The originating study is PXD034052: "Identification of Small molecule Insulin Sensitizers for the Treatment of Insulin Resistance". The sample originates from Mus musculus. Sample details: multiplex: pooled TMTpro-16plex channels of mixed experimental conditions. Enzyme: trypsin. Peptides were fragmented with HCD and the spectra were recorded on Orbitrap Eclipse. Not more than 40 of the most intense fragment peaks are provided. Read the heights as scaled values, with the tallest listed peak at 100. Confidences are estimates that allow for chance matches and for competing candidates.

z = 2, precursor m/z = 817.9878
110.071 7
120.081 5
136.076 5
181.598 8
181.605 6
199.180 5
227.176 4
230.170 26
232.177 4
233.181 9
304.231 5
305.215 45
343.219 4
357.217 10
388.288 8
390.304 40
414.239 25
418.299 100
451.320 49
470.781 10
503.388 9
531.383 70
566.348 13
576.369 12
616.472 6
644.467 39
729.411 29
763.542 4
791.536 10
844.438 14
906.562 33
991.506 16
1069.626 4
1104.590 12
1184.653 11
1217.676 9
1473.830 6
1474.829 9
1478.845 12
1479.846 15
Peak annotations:
- 451.32: y1
- 566.35: y2
- 729.41: y3
- 844.44: y4
- 991.51: y5
- 1104.59: y6
- 1217.68: y7
- 418.30: b1
- 531.38: b2
- 644.47: b3
- 791.54: b4
- 906.56: b5
- 1069.63: b6
- 1184.65: b7
- 390.30: a1
- 503.39: a2
- 616.47: a3
- 763.54: a4
- 199.18: internal LL-CO
- 227.18: internal LL
- 120.08: imm. F
- 136.08: imm. Y
- 305.22: whole tag
Suggested sequence: [+304.2071]-LLLFDYDK[+304.2071]
Confidence: 99%
Chemical formula: C66[13C]14H125N11[15N]4O20
Monoisotopic mass: 1633.9576 Da
Mass error: +2.1 ppm
Matched intensity: 75%
Bond coverage: 7 of 7
Source protein: Ubiquitin-like modifier-activating enzyme 5 (Uba5, Q8VE47)
Position in protein: 98-105
Residues the ladder does not order: none